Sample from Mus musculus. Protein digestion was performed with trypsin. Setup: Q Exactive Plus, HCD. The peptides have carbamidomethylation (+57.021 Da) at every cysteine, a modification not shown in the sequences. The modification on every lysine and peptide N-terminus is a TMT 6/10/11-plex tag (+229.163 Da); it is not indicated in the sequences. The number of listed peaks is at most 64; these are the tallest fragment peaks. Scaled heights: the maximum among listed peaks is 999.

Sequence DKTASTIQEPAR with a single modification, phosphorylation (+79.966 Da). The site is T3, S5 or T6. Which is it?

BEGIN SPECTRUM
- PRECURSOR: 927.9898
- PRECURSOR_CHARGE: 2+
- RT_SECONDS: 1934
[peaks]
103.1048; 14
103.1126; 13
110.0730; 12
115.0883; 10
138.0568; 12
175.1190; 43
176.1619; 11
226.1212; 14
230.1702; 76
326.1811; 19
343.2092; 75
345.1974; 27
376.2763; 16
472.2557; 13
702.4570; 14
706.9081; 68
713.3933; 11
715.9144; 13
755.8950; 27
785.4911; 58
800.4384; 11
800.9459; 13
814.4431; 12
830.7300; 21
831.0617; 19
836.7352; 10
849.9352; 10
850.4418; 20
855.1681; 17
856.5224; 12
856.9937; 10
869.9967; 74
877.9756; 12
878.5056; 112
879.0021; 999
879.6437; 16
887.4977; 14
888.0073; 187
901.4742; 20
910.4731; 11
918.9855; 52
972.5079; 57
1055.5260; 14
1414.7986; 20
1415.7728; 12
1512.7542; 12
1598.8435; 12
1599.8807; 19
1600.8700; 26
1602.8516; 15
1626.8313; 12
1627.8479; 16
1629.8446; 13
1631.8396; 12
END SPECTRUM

What is seen for y8 at 901.4742 and y9 at 972.5079 fits T3 and does not fit S5. Localization to T3 is in line with y7 at 814.4431, y8 at 901.4742 and y9 at 972.5079; localization to T6 is not. The site is T3, and the peptide is written DKT[+79.9663]ASTIQEPAR.

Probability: 99%
Annotation: 175.1190 y1, 343.2092 y3, 472.2557 y4, 713.3933 y6, 814.4431 y7, 901.4742 y8, 972.5079 y9, 755.8950 y11 2+, 345.1974 b1, 702.4570 b2, 326.1811 y3-NH3, 706.9081 y11-H3PO4 2+, 785.4911 b3-H3PO4, 856.5224 b4-H3PO4, 1414.7986 b9-H3PO4, 879.0021 prec-H3PO4 2+, 918.9855 prec-H2O 2+, 230.1702 intact tag